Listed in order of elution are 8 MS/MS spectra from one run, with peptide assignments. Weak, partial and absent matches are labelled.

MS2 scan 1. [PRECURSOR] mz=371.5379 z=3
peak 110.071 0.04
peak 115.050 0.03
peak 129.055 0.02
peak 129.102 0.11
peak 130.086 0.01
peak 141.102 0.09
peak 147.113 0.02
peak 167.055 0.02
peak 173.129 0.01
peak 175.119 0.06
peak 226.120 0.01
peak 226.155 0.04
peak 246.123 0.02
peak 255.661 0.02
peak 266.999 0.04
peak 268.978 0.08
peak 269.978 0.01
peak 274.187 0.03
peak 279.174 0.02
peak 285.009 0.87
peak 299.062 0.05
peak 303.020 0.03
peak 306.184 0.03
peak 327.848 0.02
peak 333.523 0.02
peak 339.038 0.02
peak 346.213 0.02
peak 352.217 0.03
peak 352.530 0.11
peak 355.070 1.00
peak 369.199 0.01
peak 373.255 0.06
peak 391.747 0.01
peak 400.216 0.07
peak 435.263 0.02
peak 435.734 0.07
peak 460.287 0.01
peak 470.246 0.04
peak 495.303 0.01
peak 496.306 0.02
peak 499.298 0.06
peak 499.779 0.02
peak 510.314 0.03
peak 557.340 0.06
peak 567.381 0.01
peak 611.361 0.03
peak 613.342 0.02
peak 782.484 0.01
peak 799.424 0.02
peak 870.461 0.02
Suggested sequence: K[GG]AGMTHVVR, highly likely
Precursor error: -0.2 ppm | Intensity explained: 14%
Ion assignments: H immonium 110.07 | y(1) 175.12 | y(4) 2+ 255.66 | y(2) 274.19 | y(5) 2+ 306.18 | y(3) 373.26 | y(7) 2+ 400.22 | y(8) 2+ 435.73 | y(4) 510.31 | y(5) 611.36 | y(7) 799.42 | y(8) 870.46

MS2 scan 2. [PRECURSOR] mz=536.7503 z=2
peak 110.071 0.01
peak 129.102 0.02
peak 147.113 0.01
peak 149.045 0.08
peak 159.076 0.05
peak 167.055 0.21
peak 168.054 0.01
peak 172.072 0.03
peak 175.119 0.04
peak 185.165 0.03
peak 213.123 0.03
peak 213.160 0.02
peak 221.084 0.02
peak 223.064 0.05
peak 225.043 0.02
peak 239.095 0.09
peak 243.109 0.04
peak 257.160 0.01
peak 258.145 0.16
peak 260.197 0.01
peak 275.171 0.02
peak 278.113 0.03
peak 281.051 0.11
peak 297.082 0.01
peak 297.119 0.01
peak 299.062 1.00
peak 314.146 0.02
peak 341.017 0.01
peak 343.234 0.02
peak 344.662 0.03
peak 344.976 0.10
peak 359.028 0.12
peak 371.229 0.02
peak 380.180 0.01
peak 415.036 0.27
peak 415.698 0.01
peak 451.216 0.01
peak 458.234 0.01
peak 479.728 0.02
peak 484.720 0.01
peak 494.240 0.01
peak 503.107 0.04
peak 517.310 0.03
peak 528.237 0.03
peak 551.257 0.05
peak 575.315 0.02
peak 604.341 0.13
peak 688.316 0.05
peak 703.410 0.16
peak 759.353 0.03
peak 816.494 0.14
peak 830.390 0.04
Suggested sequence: NGAAAHGGFDR, highly likely
Precursor error: +1.3 ppm | Intensity explained: 13%
Ion assignments: H immonium 110.07 | b(2) 172.07 | y(1) 175.12 | b(3) 243.11 | b(4)-NH3 297.12 | b(4) 314.15 | y(6) 2+ 344.66 | y(7) 2+ 380.18 | y(8) 2+ 415.70 | y(9) 2+ 451.22 | y(10) 2+ 479.73 | y(4) 494.24 | prec-NH3 2+ 528.24 | y(5) 551.26 | y(6) 688.32 | y(7) 759.35 | y(8) 830.39

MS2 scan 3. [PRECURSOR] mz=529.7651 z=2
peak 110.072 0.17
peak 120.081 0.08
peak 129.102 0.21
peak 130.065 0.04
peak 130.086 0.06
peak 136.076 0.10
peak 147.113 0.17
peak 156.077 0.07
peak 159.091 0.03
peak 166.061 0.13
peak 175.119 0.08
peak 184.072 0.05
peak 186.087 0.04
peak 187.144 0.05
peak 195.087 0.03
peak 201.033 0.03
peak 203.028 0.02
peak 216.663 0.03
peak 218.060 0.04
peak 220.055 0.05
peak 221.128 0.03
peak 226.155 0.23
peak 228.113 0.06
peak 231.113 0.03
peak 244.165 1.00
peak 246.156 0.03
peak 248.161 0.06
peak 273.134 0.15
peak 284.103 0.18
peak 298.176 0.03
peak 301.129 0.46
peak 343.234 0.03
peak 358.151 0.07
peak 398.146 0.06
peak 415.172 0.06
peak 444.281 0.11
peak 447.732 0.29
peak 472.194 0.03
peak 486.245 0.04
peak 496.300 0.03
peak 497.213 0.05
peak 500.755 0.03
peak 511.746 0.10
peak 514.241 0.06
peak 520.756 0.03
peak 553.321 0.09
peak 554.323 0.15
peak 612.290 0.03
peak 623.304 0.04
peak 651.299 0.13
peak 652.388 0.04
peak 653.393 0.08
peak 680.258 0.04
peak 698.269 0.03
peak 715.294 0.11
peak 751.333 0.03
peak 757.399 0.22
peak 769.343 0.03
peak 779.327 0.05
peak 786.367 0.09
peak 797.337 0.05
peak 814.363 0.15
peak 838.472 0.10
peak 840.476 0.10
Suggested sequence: YHGNWGVPK picked at isotope +1, almost certain
Intensity explained: 60%
Ion assignments: H immonium 110.07 | y(1)-H2O 129.10 | y(1)-NH3 130.09 | Y immonium 136.08 | y(1) 147.11 | W immonium 159.09 | internal HG 195.09 | y(2)-H2O 226.16 | y(2) 244.17 | a(2) 273.13 | b(2) 301.13 | y(3) 343.23 | b(3) 358.15 | internal GNWG 415.17 | y(8) 2+ 447.73 | b(4) 472.19 | prec-NH3 2+ 520.76 | b(6)-NH3 698.27 | b(6) 715.29 | y(7) 757.40 | a(7) 786.37 | b(7)-NH3 797.34 | b(7) 814.36

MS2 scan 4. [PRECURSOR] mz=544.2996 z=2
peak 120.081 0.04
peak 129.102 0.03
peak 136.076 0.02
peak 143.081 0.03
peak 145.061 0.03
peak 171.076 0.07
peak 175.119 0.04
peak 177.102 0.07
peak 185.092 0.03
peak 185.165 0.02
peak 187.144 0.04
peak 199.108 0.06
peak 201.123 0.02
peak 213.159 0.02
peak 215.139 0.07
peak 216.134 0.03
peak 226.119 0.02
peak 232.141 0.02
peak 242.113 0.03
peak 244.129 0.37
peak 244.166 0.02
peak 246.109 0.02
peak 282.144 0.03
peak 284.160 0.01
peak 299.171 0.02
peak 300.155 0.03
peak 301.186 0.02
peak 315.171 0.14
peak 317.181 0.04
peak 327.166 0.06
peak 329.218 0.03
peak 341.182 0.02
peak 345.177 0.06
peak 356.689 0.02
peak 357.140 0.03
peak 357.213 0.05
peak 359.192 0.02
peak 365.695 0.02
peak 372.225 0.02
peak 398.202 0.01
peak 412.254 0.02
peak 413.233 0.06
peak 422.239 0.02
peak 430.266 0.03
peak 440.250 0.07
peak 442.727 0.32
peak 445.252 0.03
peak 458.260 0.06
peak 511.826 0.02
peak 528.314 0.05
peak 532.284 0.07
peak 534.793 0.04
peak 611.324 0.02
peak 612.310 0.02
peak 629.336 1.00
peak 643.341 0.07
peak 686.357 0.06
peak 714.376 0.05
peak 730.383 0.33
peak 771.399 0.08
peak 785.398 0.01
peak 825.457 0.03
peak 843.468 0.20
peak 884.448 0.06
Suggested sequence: SGVLTPSGGVGR picked at isotope +1, almost certain
Intensity explained: 68%
Ion assignments: b(2) 145.06 | y(1) 175.12 | internal PS 185.09 | internal VL-CO 185.17 | internal LT-CO 187.14 | internal TP 199.11 | internal VL 213.16 | internal LT 215.14 | a(3) 216.13 | b(3)-H2O 226.12 | y(2) 232.14 | internal PSG 242.11 | b(3) 244.13 | y(7) 2+ 315.17 | a(4) 329.22 | y(8)-H2O 2+ 356.69 | b(4) 357.21 | y(8) 2+ 365.70 | internal PSGGV 398.20 | y(9)-H2O 2+ 413.23 | y(9) 2+ 422.24 | a(5) 430.27 | b(5)-H2O 440.25 | y(5) 445.25 | b(5) 458.26 | y(6) 532.28 | prec-H2O 2+ 534.79 | y(7)-H2O 611.32 | y(7)-NH3 612.31 | y(7) 629.34 | y(8) 730.38 | y(9)-H2O 825.46 | y(9) 843.47

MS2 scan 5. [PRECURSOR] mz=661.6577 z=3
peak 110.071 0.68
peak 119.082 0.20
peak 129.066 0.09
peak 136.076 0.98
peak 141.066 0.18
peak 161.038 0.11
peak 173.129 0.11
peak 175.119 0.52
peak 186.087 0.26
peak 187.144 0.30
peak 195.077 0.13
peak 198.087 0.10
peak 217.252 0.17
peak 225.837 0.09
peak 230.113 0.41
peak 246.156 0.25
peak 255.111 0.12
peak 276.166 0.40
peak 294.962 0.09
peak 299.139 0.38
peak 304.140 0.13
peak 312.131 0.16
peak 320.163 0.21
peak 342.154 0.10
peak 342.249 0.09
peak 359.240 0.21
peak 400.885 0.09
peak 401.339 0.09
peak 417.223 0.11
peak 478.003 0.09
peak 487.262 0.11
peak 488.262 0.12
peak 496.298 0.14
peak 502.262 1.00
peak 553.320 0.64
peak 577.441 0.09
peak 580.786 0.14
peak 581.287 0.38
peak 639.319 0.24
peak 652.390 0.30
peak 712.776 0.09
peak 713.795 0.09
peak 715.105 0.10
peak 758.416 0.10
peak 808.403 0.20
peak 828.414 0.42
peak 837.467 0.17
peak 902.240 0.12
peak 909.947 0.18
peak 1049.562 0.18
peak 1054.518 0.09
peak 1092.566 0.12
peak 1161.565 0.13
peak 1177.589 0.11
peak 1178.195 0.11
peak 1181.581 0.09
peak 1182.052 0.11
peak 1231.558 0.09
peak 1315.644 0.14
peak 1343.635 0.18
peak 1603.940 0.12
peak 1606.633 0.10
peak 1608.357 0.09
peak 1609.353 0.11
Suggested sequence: YYNQRPSYASLHPETR picked at isotope +1, highly likely
Intensity explained: 44%
Ion assignments: H immonium 110.07 | Y immonium 136.08 | y(1) 175.12 | y(2) 276.17 | a(2) 299.14 | y(5) 2+ 320.16 | y(4) 502.26 | y(10) 2+ 580.79 | y(10) 2+ iso1 581.29 | y(5) 639.32 | y(14) 2+ 828.41 | y(15) 2+ 909.95 | a(11) 1315.64 | b(11) 1343.64

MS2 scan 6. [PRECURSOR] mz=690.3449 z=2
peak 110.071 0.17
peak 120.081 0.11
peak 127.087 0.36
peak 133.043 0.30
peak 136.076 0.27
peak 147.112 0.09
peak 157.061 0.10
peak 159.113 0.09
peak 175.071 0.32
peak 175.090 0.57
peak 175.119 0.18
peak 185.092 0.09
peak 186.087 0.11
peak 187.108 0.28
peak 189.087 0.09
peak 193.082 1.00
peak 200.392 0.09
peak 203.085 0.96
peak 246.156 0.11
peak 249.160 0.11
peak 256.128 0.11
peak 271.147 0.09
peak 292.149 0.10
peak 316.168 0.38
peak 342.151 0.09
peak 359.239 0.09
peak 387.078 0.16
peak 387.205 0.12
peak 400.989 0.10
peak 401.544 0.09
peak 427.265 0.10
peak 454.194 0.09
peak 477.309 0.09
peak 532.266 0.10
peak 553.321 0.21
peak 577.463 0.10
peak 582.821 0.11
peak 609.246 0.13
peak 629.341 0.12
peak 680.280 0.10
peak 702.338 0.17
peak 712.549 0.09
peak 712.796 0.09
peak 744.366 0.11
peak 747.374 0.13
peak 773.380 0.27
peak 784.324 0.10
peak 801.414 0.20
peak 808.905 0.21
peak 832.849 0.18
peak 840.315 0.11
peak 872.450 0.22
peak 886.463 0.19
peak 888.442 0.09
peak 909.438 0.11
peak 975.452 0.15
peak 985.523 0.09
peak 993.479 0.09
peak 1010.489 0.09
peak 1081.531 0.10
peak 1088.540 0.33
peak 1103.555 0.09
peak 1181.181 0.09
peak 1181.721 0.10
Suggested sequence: AMIAK[GG]DSSGLVSS, almost certain
Precursor error: -0.7 ppm | Intensity explained: 39%
Ion assignments: y(2)-H2O 175.07 | a(2) 175.09 | y(2) 193.08 | b(2) 203.09 | y(3) 292.15 | b(3) 316.17 | b(4) 387.21 | internal IAK[GG] 427.27 | b(5) 629.34 | b(6) 744.37 | b(9) 975.45 | y(9) 993.48 | b(10) 1088.54

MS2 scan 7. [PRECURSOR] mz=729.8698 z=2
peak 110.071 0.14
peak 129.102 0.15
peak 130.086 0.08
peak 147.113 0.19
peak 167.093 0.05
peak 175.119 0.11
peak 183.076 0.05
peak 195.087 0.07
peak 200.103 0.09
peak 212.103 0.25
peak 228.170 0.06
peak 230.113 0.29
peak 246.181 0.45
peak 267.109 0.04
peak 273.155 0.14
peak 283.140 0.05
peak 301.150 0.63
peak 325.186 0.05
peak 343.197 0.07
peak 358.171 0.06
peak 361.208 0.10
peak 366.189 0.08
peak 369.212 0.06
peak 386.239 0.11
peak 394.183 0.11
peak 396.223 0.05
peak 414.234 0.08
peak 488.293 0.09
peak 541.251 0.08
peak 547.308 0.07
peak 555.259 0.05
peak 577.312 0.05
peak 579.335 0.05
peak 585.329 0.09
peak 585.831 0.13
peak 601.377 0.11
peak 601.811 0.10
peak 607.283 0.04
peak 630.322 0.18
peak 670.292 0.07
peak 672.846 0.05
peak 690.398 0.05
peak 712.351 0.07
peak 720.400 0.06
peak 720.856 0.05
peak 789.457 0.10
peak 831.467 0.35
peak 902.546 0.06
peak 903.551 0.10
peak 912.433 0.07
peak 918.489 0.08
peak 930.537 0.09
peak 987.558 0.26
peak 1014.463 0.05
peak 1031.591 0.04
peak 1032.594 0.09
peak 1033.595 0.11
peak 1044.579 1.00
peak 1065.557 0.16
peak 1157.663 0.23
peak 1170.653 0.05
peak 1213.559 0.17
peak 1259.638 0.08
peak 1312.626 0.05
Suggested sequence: AQGHFEK[GG]SVDVK, almost certain
Precursor error: -0.9 ppm | Intensity explained: 34%
Ion assignments: H immonium 110.07 | y(1)-H2O 129.10 | y(1)-NH3 130.09 | y(1) 147.11 | b(2)-NH3 183.08 | b(2) 200.10 | y(2)-H2O 228.17 | y(2) 246.18 | y(3)-H2O 343.20 | y(3) 361.21 | a(4) 366.19 | b(4) 394.18 | b(5) 541.25 | y(5) 547.31 | y(9) 2+ 601.81 | b(10) 2+ 607.28 | y(10) 2+ 630.32 | b(6) 670.29 | b(7) 912.43 | y(7) 918.49 | y(8) 1065.56 | b(10) 1213.56 | y(10) 1259.64 | b(11) 1312.63

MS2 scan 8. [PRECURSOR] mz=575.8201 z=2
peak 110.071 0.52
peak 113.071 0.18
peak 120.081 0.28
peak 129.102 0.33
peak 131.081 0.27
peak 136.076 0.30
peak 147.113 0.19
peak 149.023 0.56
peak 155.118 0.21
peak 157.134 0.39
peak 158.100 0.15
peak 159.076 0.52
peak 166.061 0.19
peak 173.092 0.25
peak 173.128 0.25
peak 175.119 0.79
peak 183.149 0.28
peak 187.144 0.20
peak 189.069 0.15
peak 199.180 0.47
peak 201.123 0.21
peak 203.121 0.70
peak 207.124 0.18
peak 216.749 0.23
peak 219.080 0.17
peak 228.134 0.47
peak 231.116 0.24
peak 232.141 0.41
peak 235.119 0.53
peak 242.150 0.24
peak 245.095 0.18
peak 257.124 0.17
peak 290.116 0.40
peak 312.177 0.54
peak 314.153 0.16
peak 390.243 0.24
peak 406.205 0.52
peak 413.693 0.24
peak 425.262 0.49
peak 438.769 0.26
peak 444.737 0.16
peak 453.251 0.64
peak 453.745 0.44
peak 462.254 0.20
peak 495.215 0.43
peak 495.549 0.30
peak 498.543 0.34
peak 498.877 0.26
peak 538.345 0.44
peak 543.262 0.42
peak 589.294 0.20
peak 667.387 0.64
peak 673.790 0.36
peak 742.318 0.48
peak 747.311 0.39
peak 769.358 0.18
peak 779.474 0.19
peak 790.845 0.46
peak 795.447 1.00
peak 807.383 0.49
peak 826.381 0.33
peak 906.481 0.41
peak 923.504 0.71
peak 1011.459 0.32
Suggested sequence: [Carbamyl]-AIQQEIIHR, more likely than not
Ion assignments: H immonium 110.07 | y(1) 175.12 | b(2) 228.13 | y(2) 312.18 | y(3) 425.26 | y(7)-H2O 2+ 453.25 | y(7)-NH3 2+ 453.75 | y(7) 2+ 462.25 | y(4) 538.35 | y(5) 667.39 | y(6) 795.45 | y(7)-NH3 906.48 | y(7) 923.50

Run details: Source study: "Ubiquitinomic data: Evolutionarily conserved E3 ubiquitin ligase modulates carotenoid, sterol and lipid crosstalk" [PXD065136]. Sample source (organism): Phaffia rhodozyma. The study asks how the E3 ubiquitin ligase PTR1 regulates carotenoid, sterol and lipid metabolism in the astaxanthin-producing yeast Xanthophyllomyces dendrorhous. Ubiquitinated peptides from wild-type strain CBS 6938 cells were compared with those from a PTR1-disrupted mutant. Recorded for this sample: strain: CBS 6938; material: cells; time: 12 h culture; extract: K-ε-GG ubiquitin remnant peptide enrichment. The enzyme used for digestion was trypsin. The peptide ions were fragmented by HCD; the mass spectrometer was Q Exactive HF-X.